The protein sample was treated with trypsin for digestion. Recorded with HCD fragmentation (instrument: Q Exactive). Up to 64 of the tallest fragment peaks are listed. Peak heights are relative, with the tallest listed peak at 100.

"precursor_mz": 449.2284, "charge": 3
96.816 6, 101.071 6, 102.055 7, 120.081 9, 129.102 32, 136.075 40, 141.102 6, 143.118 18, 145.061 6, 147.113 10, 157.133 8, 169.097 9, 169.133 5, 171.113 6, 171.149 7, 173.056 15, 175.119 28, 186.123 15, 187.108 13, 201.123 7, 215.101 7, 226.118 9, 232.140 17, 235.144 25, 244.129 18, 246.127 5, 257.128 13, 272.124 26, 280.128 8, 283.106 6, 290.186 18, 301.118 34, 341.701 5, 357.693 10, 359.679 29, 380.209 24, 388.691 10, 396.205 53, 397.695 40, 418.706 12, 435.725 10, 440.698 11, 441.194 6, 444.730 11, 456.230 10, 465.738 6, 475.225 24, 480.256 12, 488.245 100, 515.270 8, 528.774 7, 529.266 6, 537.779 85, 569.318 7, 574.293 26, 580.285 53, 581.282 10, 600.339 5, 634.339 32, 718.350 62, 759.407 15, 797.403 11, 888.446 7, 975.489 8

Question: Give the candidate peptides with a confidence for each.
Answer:
1) DGVVSEK[Carbamidomethyl]VNEGR (fairly confident, 90%)

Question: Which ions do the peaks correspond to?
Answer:
| m/z | ion |
|---|---|
| 175.12 | y1 |
| 232.14 | y2 |
| 475.23 | y4 |
| 574.29 | y5 |
| 759.41 | y6 |
| 380.21 | y6^2 |
| 888.45 | y7 |
| 444.73 | y7^2 |
| 975.49 | y8 |
| 488.25 | y8^2 |
| 537.78 | y9^2 |
| 173.06 | b2 |
| 272.12 | b3 |
| 435.73 | y7-H2O^2 |
| 528.77 | y9-H2O^2 |
| 529.27 | y9-NH3^2 |
| 145.06 | a2 |
| 244.13 | a3 |
| 102.06 | imm. E |

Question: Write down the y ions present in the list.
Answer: y1, y2, y4, y5, y6, y7, y8 and y9.

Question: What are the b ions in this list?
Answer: b2 and b3.

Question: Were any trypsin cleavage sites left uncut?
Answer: No missed sites.